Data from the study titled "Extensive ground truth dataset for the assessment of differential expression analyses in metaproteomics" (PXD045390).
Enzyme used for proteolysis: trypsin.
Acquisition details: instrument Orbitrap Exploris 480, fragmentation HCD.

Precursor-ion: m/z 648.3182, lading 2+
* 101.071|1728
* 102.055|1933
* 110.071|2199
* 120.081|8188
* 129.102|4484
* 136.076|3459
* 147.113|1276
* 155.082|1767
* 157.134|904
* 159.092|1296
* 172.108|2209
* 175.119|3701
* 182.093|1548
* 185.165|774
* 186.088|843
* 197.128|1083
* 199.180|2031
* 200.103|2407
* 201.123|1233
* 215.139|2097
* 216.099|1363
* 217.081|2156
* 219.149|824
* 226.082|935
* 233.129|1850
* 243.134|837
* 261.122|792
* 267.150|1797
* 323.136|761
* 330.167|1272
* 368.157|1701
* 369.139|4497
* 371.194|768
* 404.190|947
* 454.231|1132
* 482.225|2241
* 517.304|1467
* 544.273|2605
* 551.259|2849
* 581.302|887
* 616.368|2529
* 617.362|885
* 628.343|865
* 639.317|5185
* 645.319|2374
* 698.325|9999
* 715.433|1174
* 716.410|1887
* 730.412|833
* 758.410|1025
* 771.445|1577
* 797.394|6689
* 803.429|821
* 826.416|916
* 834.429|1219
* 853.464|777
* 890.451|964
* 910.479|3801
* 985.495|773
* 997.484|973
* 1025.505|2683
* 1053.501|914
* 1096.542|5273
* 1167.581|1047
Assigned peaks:
| m/z | ion |
|---|---|
| 175.119 | y1 +R |
| 404.190 | y3 +ND |
| 551.259 | y4 +F |
| 698.325 | y5 +F |
| 797.394 | y6 +V |
| 910.479 | y7 +L |
| 1025.505 | y8 +D |
| 1096.542 | y9 +A |
| 1167.581 | y10 +A |
| 200.103 | b2 +QA |
| 182.093 | b2-18 |
| 368.157 | b4-18 |
| 369.139 | b4-17 |
| 482.225 | b5-17 |
| 101.071 | a1 |
| 172.108 | a2 |
| 639.317 | precursor-18^2 |
| 371.194 | int. AADL |
| 120.081 | immonium F |
Rank 1: QAADLVFFNDR
Reliability: 90%
Alternatives: none
PTMs: none | Calculated monoisotopic mass: 1294.6306 Da | Matched intensity: 51% | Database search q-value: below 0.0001